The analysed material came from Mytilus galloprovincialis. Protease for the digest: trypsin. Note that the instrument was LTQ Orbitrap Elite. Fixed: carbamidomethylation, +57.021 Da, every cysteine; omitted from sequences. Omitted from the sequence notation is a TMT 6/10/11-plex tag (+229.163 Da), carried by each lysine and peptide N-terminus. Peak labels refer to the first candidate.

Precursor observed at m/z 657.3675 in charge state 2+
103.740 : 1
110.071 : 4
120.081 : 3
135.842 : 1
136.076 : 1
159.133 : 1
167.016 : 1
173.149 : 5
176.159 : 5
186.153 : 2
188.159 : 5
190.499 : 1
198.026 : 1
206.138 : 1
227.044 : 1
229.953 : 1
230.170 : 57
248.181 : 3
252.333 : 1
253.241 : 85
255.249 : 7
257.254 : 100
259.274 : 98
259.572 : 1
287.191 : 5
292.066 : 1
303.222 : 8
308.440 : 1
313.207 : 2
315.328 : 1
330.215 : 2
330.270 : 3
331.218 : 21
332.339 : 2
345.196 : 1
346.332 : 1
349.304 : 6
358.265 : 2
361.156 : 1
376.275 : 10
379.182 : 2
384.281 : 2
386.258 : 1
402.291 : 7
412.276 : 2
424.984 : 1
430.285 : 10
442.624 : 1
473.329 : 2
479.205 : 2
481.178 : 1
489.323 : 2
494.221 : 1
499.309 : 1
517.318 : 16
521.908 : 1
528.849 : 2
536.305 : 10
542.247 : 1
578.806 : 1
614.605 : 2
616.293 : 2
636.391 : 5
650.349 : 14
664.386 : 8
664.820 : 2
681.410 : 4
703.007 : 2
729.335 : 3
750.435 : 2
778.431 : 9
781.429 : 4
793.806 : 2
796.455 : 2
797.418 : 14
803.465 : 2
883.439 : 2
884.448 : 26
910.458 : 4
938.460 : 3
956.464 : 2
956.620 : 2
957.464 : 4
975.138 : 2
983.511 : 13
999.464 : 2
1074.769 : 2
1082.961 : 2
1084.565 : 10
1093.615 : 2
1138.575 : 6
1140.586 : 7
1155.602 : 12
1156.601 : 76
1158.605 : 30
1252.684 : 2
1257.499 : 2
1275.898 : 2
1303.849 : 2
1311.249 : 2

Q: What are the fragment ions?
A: 230.17 tag ion, 884.45 y5, 331.22 b1, 517.32 b3, 797.42 y4, 650.35 y3, 983.51 y6, 430.29 b2, 536.31 y2, 376.28 y1, 778.43 b5, 664.39 b4, 303.22 a1, 402.29 a2, 636.39 a4, 938.46 b6, 120.08 Imm-F, 750.44 a5, 358.27 y1-H2O, 412.28 b2-H2O, 489.32 a3, 499.31 b3-H2O

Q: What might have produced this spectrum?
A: TVSFNCK (99%)

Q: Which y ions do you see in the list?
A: y1, y2, y3, y4, y5 and y6.